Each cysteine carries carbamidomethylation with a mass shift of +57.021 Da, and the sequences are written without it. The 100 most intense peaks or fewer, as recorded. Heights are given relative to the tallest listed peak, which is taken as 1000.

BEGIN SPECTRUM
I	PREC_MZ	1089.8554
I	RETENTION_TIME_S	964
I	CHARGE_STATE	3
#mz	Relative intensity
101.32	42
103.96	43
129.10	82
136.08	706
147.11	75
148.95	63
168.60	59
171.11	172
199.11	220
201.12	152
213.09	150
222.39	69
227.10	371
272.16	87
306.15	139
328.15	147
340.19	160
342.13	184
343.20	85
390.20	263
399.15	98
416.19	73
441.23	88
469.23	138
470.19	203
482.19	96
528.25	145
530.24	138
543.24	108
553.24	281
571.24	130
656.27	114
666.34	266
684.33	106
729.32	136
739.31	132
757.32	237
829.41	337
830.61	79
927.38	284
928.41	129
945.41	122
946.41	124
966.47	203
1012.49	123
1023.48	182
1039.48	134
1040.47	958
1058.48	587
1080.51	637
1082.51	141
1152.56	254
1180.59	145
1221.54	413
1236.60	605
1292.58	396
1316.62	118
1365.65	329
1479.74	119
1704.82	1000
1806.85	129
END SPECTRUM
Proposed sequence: TPDEGAWTSIYAAVTPELEGVGGHYLYNEK
Certainty: good, 95%
Other contenders: none
Modified residues: none
Theoretical neutral mass: 3266.5408 Da
Precursor error: +1.1 ppm
Intensity explained: 79%
Backbone bonds with an ion: 15 of 29
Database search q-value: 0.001
Neutral mass: 3266.544 Da
Assigned peaks:
mz,ion
147.11,y(1)
390.20,y(3)
666.34,y(5)
829.41,y(6)
966.47,y(7)
1080.51,y(9)
1236.60,y(11)
1365.65,y(12)
1704.82,y(15)
199.11,b(2)
571.24,b(6)
757.32,b(7)
1058.48,b(10)
1221.54,b(11)
1292.58,b(12)
129.10,y(1)-H2O
482.19,b(5)-H2O
739.31,b(7)-H2O
927.38,b(9)-H2O
1040.47,b(10)-H2O
171.11,a(2)
543.24,a(6)
729.32,a(7)
201.12,internal-SI
213.09,internal-PD
227.10,internal-PE
272.16,internal-AVT
306.15,internal-YAA
328.15,internal-TPE
340.19,internal-PEL
342.13,internal-PDE
343.20,internal-AAVT
399.15,internal-PDEG
416.19,internal-GAWT
469.23,internal-PELE
470.19,internal-PDEGA
656.27,internal-PDEGAW
136.08,Y immonium

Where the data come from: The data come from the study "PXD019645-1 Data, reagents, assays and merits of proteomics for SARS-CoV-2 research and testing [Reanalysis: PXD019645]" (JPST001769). Proteins were cut into peptides with trypsin. The instrument in this experiment was Orbitrap Fusion Lumos.